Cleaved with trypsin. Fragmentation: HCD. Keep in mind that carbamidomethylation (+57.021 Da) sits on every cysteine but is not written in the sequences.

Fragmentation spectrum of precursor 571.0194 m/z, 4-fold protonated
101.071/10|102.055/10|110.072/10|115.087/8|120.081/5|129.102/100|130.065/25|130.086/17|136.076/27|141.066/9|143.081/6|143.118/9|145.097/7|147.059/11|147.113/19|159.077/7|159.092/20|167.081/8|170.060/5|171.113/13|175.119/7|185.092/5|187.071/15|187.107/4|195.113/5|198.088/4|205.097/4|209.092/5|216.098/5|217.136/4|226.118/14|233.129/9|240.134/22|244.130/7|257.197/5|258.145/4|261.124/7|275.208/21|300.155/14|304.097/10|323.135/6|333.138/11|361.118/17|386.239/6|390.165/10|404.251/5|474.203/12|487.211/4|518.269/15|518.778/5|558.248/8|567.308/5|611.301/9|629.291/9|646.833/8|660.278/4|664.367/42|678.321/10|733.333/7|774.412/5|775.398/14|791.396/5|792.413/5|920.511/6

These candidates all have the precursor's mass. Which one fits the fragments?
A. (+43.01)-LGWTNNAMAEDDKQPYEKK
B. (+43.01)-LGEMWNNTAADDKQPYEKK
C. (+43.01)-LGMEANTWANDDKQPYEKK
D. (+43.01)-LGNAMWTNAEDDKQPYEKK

(+43.01)-LGEMWNNTAADDKQPYEKK, labeled B.

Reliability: very strong, 99%
Labelled peaks: a1 = 129.102, y5 = 664.367, Imm-Y = 136.076, int EK-H2O = 240.134, y2 = 275.208, Imm-W = 159.092, y1 = 147.113, y1-NH3 = 130.086, int GE = 187.071, y8^2 = 518.269, int QP = 226.118, y6-NH3 = 775.398, b4 = 474.203, int PYE = 390.165, Imm-E = 102.055, Imm-Q = 101.071, y10^2 = 611.301, int PY-CO = 233.129, int AA-CO = 115.087, y11^2 = 646.833, int GE-CO = 159.077, int PY = 261.124, int DK = 244.130, int AA = 143.081, y3-H2O = 386.239, y7 = 920.511, y2-H2O = 257.197, y3 = 404.251, int NT = 216.098, y6 = 792.413, y6-H2O = 774.412, y4 = 567.308, int EK = 258.145, b5 = 660.278, int NT-H2O = 198.088, int DDKQ = 487.211